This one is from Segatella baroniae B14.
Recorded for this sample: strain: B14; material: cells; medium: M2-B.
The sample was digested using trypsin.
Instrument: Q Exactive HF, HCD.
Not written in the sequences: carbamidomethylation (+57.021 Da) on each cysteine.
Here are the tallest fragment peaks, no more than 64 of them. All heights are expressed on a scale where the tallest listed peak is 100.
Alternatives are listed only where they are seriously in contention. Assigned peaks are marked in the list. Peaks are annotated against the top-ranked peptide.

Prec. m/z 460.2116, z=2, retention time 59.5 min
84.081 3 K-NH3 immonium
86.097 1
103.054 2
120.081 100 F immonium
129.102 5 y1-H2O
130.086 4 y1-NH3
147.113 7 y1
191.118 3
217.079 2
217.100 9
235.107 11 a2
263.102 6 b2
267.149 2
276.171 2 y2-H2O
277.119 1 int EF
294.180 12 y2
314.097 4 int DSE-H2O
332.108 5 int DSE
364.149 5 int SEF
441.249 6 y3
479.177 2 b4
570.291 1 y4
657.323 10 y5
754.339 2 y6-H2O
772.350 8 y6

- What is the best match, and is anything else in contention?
  FDSEFFK
Conf.: 99%

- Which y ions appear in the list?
  y1, y2, y3, y4, y5 and y6.

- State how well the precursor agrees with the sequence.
  theoretical_mz=460.2134; error=-4.0 ppm.

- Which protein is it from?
  Thioredoxin family protein (PBR_1067, D8DUP7), residues 185 to 191.

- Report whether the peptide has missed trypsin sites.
  Missed sites: 0.